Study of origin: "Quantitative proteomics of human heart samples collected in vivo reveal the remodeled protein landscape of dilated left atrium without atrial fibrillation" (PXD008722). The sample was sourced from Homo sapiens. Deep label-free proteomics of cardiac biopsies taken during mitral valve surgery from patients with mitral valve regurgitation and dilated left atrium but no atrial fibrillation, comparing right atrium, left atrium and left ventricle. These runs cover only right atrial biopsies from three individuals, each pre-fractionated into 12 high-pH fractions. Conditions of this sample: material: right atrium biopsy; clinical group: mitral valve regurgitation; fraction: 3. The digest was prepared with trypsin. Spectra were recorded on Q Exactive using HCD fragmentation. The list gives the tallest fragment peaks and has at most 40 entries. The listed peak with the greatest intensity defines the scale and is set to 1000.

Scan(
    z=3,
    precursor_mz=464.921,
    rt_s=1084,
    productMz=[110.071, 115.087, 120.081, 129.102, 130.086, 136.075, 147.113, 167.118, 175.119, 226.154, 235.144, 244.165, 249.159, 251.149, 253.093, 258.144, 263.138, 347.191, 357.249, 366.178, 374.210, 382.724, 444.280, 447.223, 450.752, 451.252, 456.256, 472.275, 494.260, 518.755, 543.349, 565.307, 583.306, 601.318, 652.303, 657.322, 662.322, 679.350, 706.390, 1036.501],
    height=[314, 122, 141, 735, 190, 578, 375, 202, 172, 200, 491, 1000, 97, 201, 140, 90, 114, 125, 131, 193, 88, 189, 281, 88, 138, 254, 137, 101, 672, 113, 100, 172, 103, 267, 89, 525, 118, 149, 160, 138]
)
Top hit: LHKGENIEDIPK
Probability correct: 99%
Chemical formula: C61H101N17O20
Calculated monoisotopic mass: 1391.7409 Da
Bond coverage: 8 of 11
From protein: Coiled-coil domain-containing protein 25 (CCDC25, Q86WR0)
Organism: Homo sapiens
Order not fixed by the main ion series: L1-H2, K3-E5
Peak assignments: [(110.071, "H immonium"), (129.102, "y1-H2O"), (130.086, "y1-NH3"), (147.113, "y1"), (226.154, "y2-H2O"), (244.165, "y2"), (251.149, "b2"), (357.249, "y3"), (472.275, "y4"), (518.755, "b9(2+)"), (565.307, "b5"), (583.306, "y5-H2O"), (601.318, "y5"), (662.322, "b6-NH3"), (679.350, "b6"), (1036.501, "b9")]